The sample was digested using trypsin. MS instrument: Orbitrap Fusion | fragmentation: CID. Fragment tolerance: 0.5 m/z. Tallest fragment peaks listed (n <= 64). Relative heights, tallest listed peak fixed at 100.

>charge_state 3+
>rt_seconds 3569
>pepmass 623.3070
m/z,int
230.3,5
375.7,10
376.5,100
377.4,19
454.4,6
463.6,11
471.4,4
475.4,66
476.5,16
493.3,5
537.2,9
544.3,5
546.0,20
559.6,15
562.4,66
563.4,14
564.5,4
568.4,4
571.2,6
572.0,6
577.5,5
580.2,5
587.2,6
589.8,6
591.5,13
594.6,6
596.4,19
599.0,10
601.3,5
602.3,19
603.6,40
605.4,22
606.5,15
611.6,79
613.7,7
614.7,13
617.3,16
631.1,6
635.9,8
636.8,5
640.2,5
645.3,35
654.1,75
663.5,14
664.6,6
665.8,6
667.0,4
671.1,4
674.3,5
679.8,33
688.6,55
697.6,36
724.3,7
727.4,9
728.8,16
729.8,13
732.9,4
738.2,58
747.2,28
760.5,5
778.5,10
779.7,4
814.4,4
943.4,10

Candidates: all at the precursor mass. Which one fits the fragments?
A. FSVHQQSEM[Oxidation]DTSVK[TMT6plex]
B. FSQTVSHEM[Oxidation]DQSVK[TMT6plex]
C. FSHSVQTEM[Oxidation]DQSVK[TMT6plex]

Result: A, FSVHQQSEM[Oxidation]DTSVK[TMT6plex]. b and y ions matched to peaks: 17 for A, 9 for B and 10 for C.

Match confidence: 99%
Peak annotations: 376.5 y1, 377.4 y1 13C, 463.6 y6++ or b8-H2O++, 471.4 b4, 475.4 y2, 476.5 y2 13C, 546.0 b9++, 562.4 y3, 563.4 y3 13C, 603.6 b10++, 617.3 prec-H2O+++, 654.1 b11++, 663.5 y4, 664.6 y4 13C, 688.6 b12-H2O++, 697.6 b12++, 727.4 b6, 747.2 b13++, 760.5 y5-H2O, 778.5 y5, 814.4 b7, 943.4 b8